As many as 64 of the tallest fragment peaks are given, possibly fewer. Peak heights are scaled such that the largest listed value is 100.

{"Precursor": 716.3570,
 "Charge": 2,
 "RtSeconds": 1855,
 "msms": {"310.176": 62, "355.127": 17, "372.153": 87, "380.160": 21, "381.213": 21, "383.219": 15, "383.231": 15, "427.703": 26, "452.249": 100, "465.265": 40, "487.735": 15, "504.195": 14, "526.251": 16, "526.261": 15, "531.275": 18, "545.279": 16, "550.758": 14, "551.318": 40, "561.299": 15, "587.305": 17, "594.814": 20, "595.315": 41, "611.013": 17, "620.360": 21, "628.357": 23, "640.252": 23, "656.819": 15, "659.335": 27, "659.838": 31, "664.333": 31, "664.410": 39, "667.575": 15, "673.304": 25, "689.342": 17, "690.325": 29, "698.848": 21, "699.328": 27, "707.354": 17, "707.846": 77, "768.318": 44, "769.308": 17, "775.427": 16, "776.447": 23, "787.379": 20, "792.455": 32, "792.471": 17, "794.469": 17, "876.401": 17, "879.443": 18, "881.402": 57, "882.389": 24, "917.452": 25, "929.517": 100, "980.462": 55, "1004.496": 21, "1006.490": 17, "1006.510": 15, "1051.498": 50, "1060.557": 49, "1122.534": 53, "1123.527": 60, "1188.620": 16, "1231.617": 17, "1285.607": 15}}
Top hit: NEQMHQLVAAYK, probability 99%
Elemental formula: C62H98N18O19S | Precursor error: +1.3 ppm | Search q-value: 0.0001 | Termini: one end was not made by the enzyme
Annotated peaks: 310.176 (y2) | 381.213 (y3) | 452.249 (y4) | 551.318 (y5) | 664.410 (y6) | 792.455 (y7) | 929.517 (y8) | 465.265 (y8++) | 1060.557 (y9) | 1188.620 (y10) | 594.814 (y10++) | 659.335 (y11++) | 372.153 (b3) | 640.252 (b5) | 768.318 (b6) | 881.402 (b7) | 980.462 (b8) | 1051.498 (b9) | 526.251 (b9++) | 1122.534 (b10) | 1285.607 (b11) | 775.427 (y7-NH3) | 355.127 (b3-NH3) | 707.354 (precursor-H2O++) | 707.846 (precursor-NH3++) | 659.838 (y11++ 13C)

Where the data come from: Species of origin: Homo sapiens. Conditions of this sample: material: cerebral cortex; clinical group: Alzheimer disease; extract: sarkosyl-insoluble fraction. enzyme=trypsin. The spectra were recorded on timsTOF Pro.